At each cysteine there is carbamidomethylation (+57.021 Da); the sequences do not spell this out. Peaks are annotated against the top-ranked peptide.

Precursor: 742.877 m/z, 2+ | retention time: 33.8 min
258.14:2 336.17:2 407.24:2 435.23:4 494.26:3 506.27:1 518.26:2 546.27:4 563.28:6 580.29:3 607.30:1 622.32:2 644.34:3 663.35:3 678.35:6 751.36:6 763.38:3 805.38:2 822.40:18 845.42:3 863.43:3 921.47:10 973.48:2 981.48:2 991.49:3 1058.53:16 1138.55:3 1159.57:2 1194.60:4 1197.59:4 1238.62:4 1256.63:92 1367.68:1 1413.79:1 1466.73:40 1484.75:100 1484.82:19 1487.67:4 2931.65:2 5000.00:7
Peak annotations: y4 (494.26), y5 +Q (622.32), y6 +E (751.36), y7 +A (822.40), y8 +V (921.47), y9 +H (1058.53), y10 +T (1159.57), y10++ (580.29), y11 +P (1256.63), y12++ +V (678.35), b6 (663.35), b8 +AE (863.43), b9 +Q (991.49), b10 +F (1138.55), y2-H2O (258.14), y7-NH3 (805.38), y11-H2O (1238.62), b5-H2O (546.27), b8-H2O (845.42), b9-H2O (973.48), precursor (1484.75), PTH internal (336.17), VPTH internal (435.23), PTHVA internal (506.27)
Proposed peptides: {"EVPTHVAEQFAEK": "confident"}
PTMs: none | Elemental formula: C66H101N17O22 | Calculated mass: 1483.7307 Da | Explained intensity: 74% | Backbone bonds with an ion: 10 of 12 | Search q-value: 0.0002

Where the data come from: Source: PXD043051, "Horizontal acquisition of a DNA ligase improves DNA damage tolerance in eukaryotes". The sample was sourced from Adineta vaga. Experimental condition: material: whole animal soluble protein extract. The protease used was trypsin. The mass spectrometer was timsTOF Pro.